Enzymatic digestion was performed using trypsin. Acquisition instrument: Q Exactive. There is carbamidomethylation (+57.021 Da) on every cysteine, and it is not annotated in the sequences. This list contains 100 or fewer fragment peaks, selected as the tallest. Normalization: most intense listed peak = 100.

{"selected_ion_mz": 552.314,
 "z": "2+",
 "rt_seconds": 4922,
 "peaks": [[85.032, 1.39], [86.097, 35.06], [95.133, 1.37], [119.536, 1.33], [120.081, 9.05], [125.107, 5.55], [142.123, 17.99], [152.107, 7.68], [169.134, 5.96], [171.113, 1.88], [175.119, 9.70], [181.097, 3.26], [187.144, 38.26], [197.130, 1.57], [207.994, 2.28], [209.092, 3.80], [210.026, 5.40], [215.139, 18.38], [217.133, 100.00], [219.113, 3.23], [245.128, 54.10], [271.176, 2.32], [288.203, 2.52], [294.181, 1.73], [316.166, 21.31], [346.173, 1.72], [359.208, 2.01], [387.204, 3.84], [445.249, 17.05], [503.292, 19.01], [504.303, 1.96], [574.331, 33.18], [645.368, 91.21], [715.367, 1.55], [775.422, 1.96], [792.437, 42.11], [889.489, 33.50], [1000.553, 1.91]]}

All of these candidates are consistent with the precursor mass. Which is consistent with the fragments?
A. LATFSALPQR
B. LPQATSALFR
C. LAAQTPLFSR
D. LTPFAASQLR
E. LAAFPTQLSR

D (LTPFAASQLR).

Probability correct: 0.99
Annotated peaks:
y1 +R: 175.119
y2 +L: 288.203
y4 +SQ: 503.292
y5 +A: 574.331
y6 +A: 645.368
y7 +F: 792.437
y8 +P: 889.489
y8^2: 445.249
b2 +LT: 215.139
y2-NH3: 271.176
b2-H2O: 197.130
b3-H2O: 294.181
a2: 187.144
internal PF-CO: 217.133
internal FA: 219.113
internal PF: 245.128
internal PFA: 316.166
internal TPF: 346.173
internal PFAA: 387.204
L/I immonium: 86.097
F immonium: 120.081